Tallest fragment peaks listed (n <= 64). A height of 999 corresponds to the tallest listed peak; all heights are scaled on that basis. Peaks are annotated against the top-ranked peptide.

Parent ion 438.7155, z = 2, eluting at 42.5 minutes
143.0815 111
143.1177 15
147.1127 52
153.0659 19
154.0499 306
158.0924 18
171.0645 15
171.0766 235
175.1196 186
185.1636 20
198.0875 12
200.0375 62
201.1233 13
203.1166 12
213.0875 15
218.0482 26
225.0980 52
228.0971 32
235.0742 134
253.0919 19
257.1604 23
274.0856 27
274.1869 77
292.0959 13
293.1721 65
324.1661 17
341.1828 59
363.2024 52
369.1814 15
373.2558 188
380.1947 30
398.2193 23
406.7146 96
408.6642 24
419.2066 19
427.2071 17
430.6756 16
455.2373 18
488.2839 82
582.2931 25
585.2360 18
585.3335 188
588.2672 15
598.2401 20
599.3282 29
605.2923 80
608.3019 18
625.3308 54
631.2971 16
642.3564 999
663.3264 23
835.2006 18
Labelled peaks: 175.1196 = y1; 274.1869 = y2; 373.2558 = y3; 488.2839 = y4; 585.3335 = y5; 293.1721 = y5++; 642.3564 = y6; 235.0742 = b2; 292.0959 = b3; 158.0924 = y1-NH3; 257.1604 = y2-NH3; 625.3308 = y6-NH3; 171.0766 = b2-CH4SO; 228.0971 = b3-CH4SO; 274.0856 = b3-H2O; 585.2360 = b6-H2O; 406.7146 = prec-CH4SO++; 213.0875 = internal PD
Proposed peptide: SM(ox)GPDVVR
Confidence: confident
Also possible: none
Mods: oxidation on M2; Calculated mass: 875.4171 Da; Mass error: -0.7 ppm; Intensity explained: 66%; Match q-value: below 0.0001; Source protein: Adventurous gliding motility protein U (B9G79_11430, A0A1Z3N9J3); Protein's organism: Bdellovibrio bacteriovorus; Order not shown by the fragments: S1-M2

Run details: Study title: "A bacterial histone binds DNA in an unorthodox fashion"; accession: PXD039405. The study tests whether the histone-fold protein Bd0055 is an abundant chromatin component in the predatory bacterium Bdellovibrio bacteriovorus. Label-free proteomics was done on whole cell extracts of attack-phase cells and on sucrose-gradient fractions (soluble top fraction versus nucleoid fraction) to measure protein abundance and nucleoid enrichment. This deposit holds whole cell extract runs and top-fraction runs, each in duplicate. Sample conditions: organism: Bdellovibrio bacteriovorus; material: cells; extract: whole cell extract; method: Q Exactive, HCD, 120 min gradient. Peptides were produced with trypsin as the protease. The technique used to fragment the peptides was HCD.